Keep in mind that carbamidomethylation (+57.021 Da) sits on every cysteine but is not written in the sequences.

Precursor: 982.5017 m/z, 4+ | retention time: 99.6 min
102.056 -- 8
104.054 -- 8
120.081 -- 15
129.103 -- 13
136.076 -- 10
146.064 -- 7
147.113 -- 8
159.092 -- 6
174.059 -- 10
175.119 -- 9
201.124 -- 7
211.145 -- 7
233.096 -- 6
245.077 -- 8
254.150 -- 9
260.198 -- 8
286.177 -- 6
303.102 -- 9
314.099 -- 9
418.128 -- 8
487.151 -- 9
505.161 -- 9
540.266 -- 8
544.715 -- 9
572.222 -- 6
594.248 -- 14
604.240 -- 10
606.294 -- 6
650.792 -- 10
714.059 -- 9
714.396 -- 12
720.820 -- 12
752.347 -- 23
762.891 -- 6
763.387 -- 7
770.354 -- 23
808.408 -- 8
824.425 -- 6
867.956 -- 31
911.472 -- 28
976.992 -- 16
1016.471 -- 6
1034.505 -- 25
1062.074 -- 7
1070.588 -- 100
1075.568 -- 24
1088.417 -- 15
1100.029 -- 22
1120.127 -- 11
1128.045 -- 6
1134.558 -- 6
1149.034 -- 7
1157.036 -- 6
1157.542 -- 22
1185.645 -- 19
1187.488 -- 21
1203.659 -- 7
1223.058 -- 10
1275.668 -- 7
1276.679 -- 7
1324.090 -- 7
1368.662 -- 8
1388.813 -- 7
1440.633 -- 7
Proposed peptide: MTAQGDPEEEVIGTVMVPGSQNNLLLKPLLPDTEYK
Reliability: good, 90%
Monoisotopic mass: 3925.9693 Da
Intensity explained: 42%
Bond coverage: 12 of 35
From protein: Collagen alpha-1(XIV) chain (COL14A1, Q05707)
Location: 770-805
Taxon: Homo sapiens
Observed mass: 3925.978 Da
Ion assignments: y1 (147.113), y4 (540.266), y6 (752.347), y9 (1075.568), y10 (1203.659), y19^2 (1070.588), y19^3 (714.059), y20^2 (1120.127), y21^2 (1185.645), b2 (233.096), b6 (604.240), b10 (1088.417), b11 (1187.488), y1-H2O (129.103), y19-NH3^2 (1062.074), b14-H2O (1440.633), int. VPG (254.150), imm(E) (102.056), imm(M) (104.054), imm(Y) (136.076), y19^3+i (714.396)

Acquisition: The sample was sourced from Homo sapiens. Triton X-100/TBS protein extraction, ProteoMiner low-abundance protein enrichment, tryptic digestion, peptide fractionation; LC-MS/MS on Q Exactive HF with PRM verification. MS/MS fragmentation: HCD.